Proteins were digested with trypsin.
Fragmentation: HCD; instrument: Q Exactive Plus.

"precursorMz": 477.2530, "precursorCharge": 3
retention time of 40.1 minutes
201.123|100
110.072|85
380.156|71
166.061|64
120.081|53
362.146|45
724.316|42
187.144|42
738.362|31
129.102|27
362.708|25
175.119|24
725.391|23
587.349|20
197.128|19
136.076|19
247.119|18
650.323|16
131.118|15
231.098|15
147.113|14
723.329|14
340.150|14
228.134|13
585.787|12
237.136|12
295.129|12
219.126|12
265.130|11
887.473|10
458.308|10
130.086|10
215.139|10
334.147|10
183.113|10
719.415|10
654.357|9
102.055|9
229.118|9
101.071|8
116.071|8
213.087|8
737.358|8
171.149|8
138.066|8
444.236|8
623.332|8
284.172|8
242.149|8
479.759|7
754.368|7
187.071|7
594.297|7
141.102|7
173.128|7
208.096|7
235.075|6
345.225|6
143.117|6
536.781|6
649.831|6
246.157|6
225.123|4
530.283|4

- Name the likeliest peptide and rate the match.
  LQETAYHELVAR (confidence 99%)

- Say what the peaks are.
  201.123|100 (n/a)
110.072|85 (imm. H)
380.156|71 (n/a)
166.061|64 (n/a)
120.081|53 (n/a)
362.146|45 (n/a)
724.316|42 (n/a)
187.144|42 (n/a)
738.362|31 (n/a)
129.102|27 (n/a)
362.708|25 (y6^2+)
175.119|24 (y1)
725.391|23 (n/a)
587.349|20 (y5)
197.128|19 (n/a)
136.076|19 (imm. Y)
247.119|18 (n/a)
650.323|16 (y11-NH3^2+)
131.118|15 (n/a)
231.098|15 (n/a)
147.113|14 (n/a)
723.329|14 (n/a)
340.150|14 (n/a)
228.134|13 (n/a)
585.787|12 (n/a)
237.136|12 (n/a)
295.129|12 (n/a)
219.126|12 (n/a)
265.130|11 (n/a)
887.473|10 (y7)
458.308|10 (y4)
130.086|10 (n/a)
215.139|10 (n/a)
334.147|10 (n/a)
183.113|10 (n/a)
719.415|10 (n/a)
654.357|9 (n/a)
102.055|9 (imm. E)
229.118|9 (n/a)
101.071|8 (imm. Q)
116.071|8 (n/a)
213.087|8 (n/a)
737.358|8 (n/a)
171.149|8 (n/a)
138.066|8 (n/a)
444.236|8 (y7^2+)
623.332|8 (n/a)
284.172|8 (n/a)
242.149|8 (b2)
479.759|7 (y8^2+)
754.368|7 (n/a)
187.071|7 (n/a)
594.297|7 (n/a)
141.102|7 (n/a)
173.128|7 (n/a)
208.096|7 (n/a)
235.075|6 (n/a)
345.225|6 (y3)
143.117|6 (n/a)
536.781|6 (n/a)
649.831|6 (y11-H2O^2+)
246.157|6 (y2)
225.123|4 (b2-NH3)
530.283|4 (y9^2+)